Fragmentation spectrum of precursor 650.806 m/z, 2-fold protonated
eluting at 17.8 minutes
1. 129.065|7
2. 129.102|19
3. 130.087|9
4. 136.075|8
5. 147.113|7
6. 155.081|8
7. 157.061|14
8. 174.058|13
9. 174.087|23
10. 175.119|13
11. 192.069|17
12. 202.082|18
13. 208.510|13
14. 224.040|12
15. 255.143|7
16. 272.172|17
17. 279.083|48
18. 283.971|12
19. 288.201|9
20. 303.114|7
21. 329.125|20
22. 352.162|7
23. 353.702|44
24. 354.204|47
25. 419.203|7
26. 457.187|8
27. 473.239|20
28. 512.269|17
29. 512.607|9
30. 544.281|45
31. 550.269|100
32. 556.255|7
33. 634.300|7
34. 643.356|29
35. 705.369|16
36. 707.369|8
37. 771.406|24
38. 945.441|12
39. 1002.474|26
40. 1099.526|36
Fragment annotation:
y1: 175.12
y2: 272.17
y4: 473.24
y5: 544.28
y6: 643.36
y7: 771.41
y8: 945.44
y9: 1002.47
y10: 1099.53
y10^2+: 550.27
b2: 202.08
y2-NH3: 255.14
a2: 174.09
int. PG: 155.08
int. PGC[Propionamide]: 329.13
int. PGC[Propionamide]Q: 457.19
int. PGC[Propionamide]QV: 556.26
Hits:
1. NSPGC[Propionamide]QVASNPR | 0.99
Mods: propionamide on C5
Formula: C51H85N19O19S
Explained intensity: 54%
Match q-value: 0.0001
Order not fixed by the main ion series: N1-S2, S9-N10

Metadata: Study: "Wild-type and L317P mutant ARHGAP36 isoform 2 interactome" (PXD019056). In terms of species, the sample is from Mus musculus. Recorded for this sample: strain: NIH-3T3; material: fibroblast cells; treatment: retroviral transduction of ARHGAP36-LAP; time: 24 hours after transduction; medium: DMEM with 10% calf serum; extract: LAP tandem affinity purification (anti-GFP and S-protein beads), on-bead digest. Enzymatic digestion was performed using trypsin.